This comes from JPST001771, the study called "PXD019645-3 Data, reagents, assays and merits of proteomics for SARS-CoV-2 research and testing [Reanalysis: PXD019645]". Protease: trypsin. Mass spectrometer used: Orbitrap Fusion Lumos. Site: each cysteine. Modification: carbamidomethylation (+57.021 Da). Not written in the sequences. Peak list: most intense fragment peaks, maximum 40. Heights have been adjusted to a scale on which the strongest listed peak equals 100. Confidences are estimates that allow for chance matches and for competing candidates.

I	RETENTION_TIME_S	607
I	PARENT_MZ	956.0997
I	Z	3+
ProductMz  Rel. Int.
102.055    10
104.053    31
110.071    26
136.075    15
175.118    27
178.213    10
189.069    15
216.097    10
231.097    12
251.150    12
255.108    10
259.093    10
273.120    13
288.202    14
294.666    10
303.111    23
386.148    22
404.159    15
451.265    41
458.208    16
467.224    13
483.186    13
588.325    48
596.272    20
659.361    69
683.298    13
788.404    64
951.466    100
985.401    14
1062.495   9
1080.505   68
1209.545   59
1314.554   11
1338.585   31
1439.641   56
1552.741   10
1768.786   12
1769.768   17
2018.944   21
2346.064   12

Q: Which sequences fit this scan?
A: MGNTVESEHLSELTEEEYEAHYIR
Assignment confidence: 0.99

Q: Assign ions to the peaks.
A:
y7	951.466
y5	659.361
y8	1080.505
y6	788.404
y9	1209.545
y11	1439.641
y4	588.325
y3	451.265
y10	1338.585
imm M	104.053
y1	175.118
imm H	110.071
b3	303.111
b4-H2O	386.148
y16	2018.944
y9-H2O++	596.272
b16-NH3	1769.768
b4	404.159
b2	189.069
imm Y	136.075
b9	985.401
y2	288.202
int. ESEH	483.186
int. SEHL	467.224
int. GNT	273.120
int. HL	251.150
y14	1768.786
int. TE	231.097
y19-H2O	2346.064
b12	1314.554
imm E	102.055
y4++	294.666
int. NT	216.097
int. GNT-H2O	255.108
int. EE	259.093
y8-H2O	1062.495

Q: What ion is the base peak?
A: m/z 951.466 represents y7, namely the last 7 residues (YEAHYIR), charge 1+.

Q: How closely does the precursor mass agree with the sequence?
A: The error is +0.3 ppm, given a calculated m/z of 956.0994.

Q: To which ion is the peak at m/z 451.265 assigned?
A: Peak m/z 451.265 -> y3: the last 3 residues (YIR), charge 1+.

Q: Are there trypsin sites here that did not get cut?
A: No, none.